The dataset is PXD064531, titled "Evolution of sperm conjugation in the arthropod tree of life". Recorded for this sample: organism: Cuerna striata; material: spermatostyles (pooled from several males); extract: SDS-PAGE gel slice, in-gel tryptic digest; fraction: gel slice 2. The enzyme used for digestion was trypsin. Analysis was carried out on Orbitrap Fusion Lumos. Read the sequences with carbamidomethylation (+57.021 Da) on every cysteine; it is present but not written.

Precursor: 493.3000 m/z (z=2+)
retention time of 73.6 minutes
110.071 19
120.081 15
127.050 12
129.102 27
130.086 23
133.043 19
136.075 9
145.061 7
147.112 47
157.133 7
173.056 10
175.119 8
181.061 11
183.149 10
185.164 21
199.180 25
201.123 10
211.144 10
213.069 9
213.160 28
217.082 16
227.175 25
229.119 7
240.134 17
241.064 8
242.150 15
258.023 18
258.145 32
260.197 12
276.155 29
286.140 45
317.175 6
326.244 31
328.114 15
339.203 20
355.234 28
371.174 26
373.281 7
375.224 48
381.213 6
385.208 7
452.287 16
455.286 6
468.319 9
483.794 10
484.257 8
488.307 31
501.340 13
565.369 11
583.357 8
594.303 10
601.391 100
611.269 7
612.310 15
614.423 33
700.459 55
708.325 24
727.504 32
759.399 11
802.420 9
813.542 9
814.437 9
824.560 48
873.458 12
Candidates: {"GDLVLIVEK": "very high, 99%"}
Modifications: none
Monoisotopic mass: 984.5855 Da
Intensity explained: 41%
Cleavages seen: 7 of 8
Precursor neutral mass: 984.585 Da
What each peak is:
mz,ion
129.102,y1-H2O
130.086,y1-NH3
145.061,a2
147.112,y1
173.056,b2
258.145,a3
276.155,y2
286.140,b3
326.244,int LVL
375.224,y3
385.208,b4
455.286,int LIVE
488.307,y4
601.391,y5
700.459,y6
813.542,y7